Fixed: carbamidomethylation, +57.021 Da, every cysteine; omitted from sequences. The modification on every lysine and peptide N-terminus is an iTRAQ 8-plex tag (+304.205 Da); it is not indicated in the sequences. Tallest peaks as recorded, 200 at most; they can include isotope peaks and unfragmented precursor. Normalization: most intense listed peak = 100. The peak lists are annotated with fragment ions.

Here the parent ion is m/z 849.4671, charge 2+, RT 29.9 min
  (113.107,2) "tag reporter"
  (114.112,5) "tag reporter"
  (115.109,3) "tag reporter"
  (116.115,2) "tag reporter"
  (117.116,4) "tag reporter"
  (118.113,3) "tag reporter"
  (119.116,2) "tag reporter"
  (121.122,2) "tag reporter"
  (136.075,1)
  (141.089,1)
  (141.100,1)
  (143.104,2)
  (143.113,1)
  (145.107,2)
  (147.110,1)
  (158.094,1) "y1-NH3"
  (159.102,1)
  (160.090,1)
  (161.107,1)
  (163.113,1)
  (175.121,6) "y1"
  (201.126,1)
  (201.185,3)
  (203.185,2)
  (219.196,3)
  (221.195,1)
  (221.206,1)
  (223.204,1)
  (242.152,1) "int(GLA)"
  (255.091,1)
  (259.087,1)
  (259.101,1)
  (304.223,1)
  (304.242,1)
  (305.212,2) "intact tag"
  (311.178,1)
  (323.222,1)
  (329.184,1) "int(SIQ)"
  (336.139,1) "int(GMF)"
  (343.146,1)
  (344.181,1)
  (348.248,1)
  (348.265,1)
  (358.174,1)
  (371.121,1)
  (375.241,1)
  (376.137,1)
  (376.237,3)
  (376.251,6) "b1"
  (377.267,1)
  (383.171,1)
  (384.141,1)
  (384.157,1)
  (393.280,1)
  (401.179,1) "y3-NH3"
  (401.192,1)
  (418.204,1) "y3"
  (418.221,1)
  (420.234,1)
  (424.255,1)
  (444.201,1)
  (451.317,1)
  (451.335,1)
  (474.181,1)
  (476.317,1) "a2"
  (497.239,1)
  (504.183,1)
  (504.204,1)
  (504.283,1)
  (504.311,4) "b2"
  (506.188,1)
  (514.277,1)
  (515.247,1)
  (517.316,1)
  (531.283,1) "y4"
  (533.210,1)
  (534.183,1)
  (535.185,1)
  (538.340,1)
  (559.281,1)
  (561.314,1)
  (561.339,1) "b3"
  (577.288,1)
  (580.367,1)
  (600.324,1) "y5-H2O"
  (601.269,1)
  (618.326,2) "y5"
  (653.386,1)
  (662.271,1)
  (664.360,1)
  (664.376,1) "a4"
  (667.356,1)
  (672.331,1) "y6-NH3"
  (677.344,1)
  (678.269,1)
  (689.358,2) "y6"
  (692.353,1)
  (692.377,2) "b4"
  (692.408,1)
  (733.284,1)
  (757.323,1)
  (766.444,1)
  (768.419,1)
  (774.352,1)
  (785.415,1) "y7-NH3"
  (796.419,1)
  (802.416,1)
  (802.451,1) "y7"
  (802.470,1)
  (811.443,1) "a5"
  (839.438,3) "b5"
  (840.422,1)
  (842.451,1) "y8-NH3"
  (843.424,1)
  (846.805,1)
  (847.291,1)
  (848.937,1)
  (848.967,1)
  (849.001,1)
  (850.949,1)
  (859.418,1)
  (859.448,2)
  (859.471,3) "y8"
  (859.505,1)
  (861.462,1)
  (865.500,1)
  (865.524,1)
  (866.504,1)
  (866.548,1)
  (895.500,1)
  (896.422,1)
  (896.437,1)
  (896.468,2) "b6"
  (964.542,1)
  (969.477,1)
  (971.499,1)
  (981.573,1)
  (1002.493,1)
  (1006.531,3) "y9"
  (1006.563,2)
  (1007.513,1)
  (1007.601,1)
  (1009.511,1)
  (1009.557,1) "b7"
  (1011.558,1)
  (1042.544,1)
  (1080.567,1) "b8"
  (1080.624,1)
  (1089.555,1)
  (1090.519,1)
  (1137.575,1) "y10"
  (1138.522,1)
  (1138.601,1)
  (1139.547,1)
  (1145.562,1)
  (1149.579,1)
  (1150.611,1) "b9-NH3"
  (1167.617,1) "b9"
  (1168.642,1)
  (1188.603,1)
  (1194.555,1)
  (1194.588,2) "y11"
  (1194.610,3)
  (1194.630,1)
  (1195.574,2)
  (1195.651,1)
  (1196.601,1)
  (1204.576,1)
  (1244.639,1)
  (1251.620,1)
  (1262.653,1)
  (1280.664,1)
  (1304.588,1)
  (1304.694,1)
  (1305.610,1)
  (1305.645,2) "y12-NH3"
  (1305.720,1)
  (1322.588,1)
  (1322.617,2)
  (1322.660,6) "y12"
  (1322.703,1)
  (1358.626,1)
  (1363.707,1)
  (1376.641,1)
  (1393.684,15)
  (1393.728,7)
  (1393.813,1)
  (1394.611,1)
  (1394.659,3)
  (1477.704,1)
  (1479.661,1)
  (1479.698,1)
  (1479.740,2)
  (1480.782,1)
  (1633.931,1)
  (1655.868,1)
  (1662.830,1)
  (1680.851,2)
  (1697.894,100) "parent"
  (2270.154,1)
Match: AQGMFGLASIQDR (confidence 0.99)
Monoisotopic mass: 1696.8873 Da; Mass error: +19.0 ppm; Matched intensity: 58%; Cleavages seen: 11 of 12; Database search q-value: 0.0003; From protein: Dirigent protein (Ahy_A03g016056, A0A445E253); Position in protein: 102-114; Observed mass: 1696.920 Da; Residues whose order the peaks leave open: Q11-D12

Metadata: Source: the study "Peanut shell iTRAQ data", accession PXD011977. The origin of the sample is Arachis hypogaea. Conditions of this sample: run type: fraction series; material: shell; extract: high-pH reversed-phase peptide fraction; itraq channels: mixed treatment conditions. enzyme=trypsin. The spectra were recorded on TripleTOF 5600.